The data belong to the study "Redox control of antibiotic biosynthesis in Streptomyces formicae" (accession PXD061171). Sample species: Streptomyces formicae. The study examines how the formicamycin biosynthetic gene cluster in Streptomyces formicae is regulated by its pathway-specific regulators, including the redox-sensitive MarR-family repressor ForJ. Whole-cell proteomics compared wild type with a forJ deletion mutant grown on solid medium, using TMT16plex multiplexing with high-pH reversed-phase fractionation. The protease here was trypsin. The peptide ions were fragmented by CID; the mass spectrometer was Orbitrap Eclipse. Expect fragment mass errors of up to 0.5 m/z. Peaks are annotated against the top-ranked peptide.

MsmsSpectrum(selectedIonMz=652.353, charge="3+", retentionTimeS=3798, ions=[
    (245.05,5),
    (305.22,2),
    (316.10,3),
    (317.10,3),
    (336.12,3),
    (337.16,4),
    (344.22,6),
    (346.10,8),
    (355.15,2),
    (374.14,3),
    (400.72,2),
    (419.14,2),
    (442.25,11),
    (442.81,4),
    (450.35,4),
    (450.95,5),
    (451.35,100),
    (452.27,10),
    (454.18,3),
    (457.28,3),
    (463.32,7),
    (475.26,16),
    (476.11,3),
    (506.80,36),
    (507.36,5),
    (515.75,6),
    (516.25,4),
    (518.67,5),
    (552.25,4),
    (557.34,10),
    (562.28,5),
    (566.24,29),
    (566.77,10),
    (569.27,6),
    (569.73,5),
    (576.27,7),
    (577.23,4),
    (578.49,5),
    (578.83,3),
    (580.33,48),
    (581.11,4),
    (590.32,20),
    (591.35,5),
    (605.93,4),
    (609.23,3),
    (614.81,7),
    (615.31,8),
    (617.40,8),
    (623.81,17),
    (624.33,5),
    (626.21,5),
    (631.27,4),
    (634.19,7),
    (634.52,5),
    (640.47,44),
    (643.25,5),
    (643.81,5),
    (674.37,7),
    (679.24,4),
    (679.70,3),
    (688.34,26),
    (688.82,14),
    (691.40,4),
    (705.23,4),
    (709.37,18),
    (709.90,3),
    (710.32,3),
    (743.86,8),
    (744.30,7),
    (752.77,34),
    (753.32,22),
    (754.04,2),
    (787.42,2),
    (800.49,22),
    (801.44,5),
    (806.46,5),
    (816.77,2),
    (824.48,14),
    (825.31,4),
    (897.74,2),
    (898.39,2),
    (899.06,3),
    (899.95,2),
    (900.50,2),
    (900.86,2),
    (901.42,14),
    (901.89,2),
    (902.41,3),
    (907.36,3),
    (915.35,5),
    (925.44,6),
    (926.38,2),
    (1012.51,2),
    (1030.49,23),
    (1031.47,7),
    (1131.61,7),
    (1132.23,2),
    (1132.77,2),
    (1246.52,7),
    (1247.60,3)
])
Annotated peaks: 451.35 is y1 or b6^2, 580.33 is y2, 506.80 is b7-H2O^2, 752.77 is b11^2, 566.24 is b8^2, 688.34 is b10^2, 1030.49 is b7, 800.49 is b5, 590.32 is b3, 709.37 is y3, 623.81 is b9^2, 475.26 is b2, 901.42 is b6, 824.48 is y4, 442.25 is b6-H2O^2, 557.34 is b8-H2O^2, 743.86 is b11-H2O^2, 1131.61 is b8, 1031.47 is b7+i, 925.44 is y5, 801.44 is b5+i, 591.35 is b3+i, 825.31 is y4+i, 691.40 is y3-H2O, 476.11 is b2+i, 457.28 is b2-H2O, 926.38 is y5+i
Top hit: [TMTpro]-AVDPLTETDEEK[TMTpro] (almost certain)
Modified residues: a TMTpro tag on the N-terminus and a TMTpro tag on K12 | Elemental formula: C72[13C]14H141N15[15N]4O31 | Monoisotopic mass: 1954.0392 Da | Intensity explained: 56% | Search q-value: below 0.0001 | From protein: L-O-lysylphosphatidylglycerol synthase (KY5_2160, A0A291Q6K3) | Location: 238-249 | Organism: Streptomyces formicae | Precursor neutral mass: 1954.037 Da